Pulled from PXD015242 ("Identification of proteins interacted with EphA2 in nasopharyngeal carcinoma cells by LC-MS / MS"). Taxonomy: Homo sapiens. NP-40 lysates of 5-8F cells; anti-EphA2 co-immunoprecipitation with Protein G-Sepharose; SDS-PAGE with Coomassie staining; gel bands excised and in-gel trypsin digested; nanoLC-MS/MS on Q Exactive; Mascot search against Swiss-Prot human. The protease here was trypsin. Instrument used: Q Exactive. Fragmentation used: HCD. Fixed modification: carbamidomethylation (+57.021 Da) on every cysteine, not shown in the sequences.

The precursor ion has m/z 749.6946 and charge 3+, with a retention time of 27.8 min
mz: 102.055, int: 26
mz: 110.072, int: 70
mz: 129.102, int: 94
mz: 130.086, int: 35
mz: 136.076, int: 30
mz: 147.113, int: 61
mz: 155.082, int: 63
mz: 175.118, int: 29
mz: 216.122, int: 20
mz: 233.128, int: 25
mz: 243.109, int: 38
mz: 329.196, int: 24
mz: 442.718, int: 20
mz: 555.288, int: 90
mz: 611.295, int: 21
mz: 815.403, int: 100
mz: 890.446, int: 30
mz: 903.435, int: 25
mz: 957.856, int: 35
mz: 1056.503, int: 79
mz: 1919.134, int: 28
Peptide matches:
1. ANGLPAGPEPASEPGSPYPEGPR, 90%
Modified residues: none
Chemical formula: C98H147N27O34
Share of listed intensity explained: 53%
Protein: Pleckstrin homology domain-containing family A member 6 (PLEKHA6, Q9Y2H5)
Protein positions: 236-258
Order taken from the database: A1-G3, L4-E13, P14-S16, P17-Y18, P19-E20, G21-P22
Explained peaks: y7 = 815.403 | y5 = 555.288 | y10 = 1056.503 | int. GP = 155.082 | b3 = 243.109 | Imm-Y = 136.076 | y1 = 175.118 | Imm-E = 102.055 | y3 = 329.196 | y8-H2O++ = 442.718